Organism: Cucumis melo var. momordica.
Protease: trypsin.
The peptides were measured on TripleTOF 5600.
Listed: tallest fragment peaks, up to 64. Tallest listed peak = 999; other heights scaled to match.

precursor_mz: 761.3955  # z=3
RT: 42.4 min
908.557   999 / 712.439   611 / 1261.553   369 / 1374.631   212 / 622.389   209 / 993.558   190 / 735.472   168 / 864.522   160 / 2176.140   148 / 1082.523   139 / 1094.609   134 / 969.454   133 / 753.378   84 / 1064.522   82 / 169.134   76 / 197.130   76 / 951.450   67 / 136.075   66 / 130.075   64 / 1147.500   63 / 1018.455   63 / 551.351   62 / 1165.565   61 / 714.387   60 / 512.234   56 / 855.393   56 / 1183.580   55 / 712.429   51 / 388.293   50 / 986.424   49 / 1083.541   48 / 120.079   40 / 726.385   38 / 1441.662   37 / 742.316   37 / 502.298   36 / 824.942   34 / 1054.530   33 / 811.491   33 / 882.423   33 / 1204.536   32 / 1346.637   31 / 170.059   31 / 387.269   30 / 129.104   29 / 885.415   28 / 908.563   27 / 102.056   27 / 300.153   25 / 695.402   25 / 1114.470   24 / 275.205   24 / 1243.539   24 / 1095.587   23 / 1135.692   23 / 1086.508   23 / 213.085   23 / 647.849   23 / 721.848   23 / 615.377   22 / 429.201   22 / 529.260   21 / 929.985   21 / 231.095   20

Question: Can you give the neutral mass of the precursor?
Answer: 2281.165 Da. Working: subtract the proton mass 1.00728 from the m/z, then multiply by 3.

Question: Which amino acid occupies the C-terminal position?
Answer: Arginine (R)

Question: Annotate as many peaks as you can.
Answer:
- 387.27: y3
- 502.30: y4
- 615.38: y5
- 712.44: y6
- 811.49: y7
- 908.56: y8
- 1135.69: y11
- 714.39: y13^2
- 742.32: b6
- 855.39: b7
- 1018.46: b8
- 1147.50: b9
- 1204.54: b10
- 1261.55: b11
- 1374.63: b12
- 1054.53: b19^2
- 695.40: y6-17
- 1243.54: b11-18
- 882.42: b16-17^2
- 1346.64: a12
- 169.13: internal PV-28
- 197.13: internal PV
- 102.06: Imm-E
- 120.08: Imm-F
- 136.08: Imm-Y

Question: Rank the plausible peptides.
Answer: FQDVHDLYEGGLPVPLDVIR, 99%

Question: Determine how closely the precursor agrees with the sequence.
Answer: Referenced to the computed m/z of 761.3987, the error is -4.2 ppm.

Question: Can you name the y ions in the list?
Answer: y3, y4, y5, y6, y7, y8, y11 and y13.

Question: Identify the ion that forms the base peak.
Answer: Peak m/z 908.557 -> y8: the last 8 residues (PVPLDVIR), charge 1+.